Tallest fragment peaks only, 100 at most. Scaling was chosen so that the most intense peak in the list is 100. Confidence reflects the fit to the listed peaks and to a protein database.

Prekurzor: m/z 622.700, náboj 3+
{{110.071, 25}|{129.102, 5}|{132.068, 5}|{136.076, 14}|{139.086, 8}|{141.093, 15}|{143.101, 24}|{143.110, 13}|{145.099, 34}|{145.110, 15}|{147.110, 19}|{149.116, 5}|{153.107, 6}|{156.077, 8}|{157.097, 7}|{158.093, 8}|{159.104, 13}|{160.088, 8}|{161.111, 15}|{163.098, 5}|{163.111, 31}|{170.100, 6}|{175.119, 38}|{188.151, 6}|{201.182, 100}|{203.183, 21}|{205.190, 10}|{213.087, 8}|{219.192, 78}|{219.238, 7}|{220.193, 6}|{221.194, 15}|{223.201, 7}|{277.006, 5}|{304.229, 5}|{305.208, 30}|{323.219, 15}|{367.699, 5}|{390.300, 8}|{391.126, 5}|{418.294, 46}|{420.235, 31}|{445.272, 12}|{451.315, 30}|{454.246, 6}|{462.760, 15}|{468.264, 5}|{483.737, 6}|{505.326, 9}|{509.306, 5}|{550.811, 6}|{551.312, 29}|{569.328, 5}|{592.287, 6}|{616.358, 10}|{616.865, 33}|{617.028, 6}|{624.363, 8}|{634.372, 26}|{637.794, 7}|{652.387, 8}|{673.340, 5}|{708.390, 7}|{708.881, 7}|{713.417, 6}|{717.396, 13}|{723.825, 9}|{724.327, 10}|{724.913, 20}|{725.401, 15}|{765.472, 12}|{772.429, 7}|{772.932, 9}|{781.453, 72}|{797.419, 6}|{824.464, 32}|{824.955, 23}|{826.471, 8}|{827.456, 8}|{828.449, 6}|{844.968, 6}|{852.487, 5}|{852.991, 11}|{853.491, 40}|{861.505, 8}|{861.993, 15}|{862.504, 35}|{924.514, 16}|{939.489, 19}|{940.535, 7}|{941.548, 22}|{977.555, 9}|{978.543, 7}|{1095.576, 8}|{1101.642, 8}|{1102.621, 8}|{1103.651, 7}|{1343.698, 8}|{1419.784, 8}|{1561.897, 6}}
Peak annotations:
mz,ion
390.300,a(1)
418.294,b(1)
445.272,b(5)²⁺
451.315,y(1)
505.326,b(2)
551.312,b(7)²⁺
616.358,b(3)-H2O
616.865,y(8)²⁺
617.028,p-NH3³⁺
634.372,b(3)
652.387,y(3)
708.390,b(10)²⁺
765.472,y(4)
977.555,y(6)
Sequence: [iTRAQ8plex]-LSEVRPDLSNK[iTRAQ8plex]
Assignment confidence: 99%
Monoisotopic mass: 1865.0832 Da | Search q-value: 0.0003 | Measured neutral mass: 1865.078 Da

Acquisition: Taxon: Penaeus vannamei. Sample conditions: material: hepatopancreas; treatment: white spot syndrome virus infection; time: 12 h post infection. Proteolysis: trypsin. Mass spectrometer: Q Exactive HF.